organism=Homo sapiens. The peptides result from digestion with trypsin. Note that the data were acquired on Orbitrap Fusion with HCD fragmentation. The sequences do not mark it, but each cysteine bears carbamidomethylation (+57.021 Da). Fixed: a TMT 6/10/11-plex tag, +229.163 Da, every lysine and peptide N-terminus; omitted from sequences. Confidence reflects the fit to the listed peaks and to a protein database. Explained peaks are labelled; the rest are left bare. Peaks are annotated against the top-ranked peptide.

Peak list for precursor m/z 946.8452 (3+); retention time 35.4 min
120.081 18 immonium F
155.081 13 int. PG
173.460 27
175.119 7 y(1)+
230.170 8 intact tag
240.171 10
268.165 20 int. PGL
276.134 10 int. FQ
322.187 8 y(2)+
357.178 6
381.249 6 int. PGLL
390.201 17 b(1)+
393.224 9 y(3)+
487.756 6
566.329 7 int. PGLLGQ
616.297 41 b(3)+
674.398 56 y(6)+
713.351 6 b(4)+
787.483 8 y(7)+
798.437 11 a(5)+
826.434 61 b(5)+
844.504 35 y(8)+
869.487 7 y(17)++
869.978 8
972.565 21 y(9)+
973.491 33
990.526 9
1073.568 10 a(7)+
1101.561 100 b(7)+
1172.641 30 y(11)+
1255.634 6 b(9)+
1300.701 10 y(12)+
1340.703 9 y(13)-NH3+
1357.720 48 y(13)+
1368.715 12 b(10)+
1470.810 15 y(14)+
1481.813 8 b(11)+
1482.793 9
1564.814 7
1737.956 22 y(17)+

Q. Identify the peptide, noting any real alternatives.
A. CPEPIFQPGLLGQAEQGLPALAFR
Match confidence: 99%
Runners-up: none close

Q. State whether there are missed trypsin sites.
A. Zero.